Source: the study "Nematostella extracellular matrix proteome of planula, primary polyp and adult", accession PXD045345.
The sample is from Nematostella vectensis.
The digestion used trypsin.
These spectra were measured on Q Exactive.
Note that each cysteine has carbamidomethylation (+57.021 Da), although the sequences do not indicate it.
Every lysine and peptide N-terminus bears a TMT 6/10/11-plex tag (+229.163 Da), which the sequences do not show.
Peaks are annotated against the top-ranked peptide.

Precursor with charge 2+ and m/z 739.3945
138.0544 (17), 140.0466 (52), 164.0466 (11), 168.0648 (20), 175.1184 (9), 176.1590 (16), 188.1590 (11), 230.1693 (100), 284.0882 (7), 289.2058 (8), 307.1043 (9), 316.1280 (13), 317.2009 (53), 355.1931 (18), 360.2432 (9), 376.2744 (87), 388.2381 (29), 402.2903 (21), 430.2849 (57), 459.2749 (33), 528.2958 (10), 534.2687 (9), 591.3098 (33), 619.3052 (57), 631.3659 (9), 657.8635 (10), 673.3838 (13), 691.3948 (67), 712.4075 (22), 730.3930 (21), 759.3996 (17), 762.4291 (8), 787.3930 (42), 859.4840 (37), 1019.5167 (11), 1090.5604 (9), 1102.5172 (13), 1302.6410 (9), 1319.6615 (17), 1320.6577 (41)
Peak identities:
376.27 → y1
691.39 → y3
762.43 → y4
859.48 → y5
1019.52 → y6
1090.56 → y7
317.20 → b1
388.24 → b2
459.27 → b3
619.31 → b4
787.39 → b6
1102.52 → b8
673.38 → y3-H2O
289.21 → a1
360.24 → a2
591.31 → a4
759.40 → a6
730.39 → precursor-H2O++
316.13 → int PW[+31.9898]
230.17 → cleaved tag
Assignment: SAACPAPW[+31.9898]K
Reliability: good
Formula: C60[13C]8H106N14[15N]2O18S | Calculated mass: 1476.7801 Da | Bonds covered: 7 of 8 | Source protein: WAP domain-containing protein (NEMVEDRAFT_v1g113727, A7SCV5)